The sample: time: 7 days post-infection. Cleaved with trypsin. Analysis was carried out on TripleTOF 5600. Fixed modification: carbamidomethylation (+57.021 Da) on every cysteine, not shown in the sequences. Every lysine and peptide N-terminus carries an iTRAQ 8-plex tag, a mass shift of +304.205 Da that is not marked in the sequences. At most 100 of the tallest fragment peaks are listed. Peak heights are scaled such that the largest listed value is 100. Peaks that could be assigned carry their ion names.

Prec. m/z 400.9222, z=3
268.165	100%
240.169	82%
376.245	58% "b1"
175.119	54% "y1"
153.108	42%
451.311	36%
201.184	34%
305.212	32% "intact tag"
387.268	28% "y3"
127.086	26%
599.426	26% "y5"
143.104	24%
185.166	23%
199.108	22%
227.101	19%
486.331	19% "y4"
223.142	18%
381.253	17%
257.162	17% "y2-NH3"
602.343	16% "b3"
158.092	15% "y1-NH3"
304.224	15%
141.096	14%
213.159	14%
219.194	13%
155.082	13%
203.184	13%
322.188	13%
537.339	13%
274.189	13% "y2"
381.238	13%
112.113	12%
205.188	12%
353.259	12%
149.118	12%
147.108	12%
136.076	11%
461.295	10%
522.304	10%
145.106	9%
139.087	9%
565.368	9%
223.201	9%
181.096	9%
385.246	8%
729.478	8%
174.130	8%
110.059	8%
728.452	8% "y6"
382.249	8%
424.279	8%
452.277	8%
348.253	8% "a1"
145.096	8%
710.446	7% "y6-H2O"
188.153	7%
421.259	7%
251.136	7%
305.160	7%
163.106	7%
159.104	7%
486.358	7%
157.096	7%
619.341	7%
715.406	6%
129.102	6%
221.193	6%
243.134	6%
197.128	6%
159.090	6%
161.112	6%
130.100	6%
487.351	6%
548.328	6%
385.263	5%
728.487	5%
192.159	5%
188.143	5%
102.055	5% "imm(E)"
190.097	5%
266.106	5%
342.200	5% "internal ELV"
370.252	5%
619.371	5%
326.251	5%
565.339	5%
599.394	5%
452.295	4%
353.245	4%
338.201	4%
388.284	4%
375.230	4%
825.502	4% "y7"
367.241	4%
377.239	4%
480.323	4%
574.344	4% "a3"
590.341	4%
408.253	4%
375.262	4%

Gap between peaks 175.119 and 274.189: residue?
gap=99.070; residue=valine (V); residue mass=99.068

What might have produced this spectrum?
- APELVLVR (firm, 99%)

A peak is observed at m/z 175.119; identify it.
m/z: 175.119 | Ion: y1 | Description: the last residue (R), charge 1+

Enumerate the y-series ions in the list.
y1, y2, y3, y4, y5, y6 and y7.

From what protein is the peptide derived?
Phosphoinositide phospholipase C (PLCD3, A0ABI7WUV5), residues 718 to 725.

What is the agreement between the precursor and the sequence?
Taking 400.9254 as the calculated m/z, the error equals -8.1 ppm.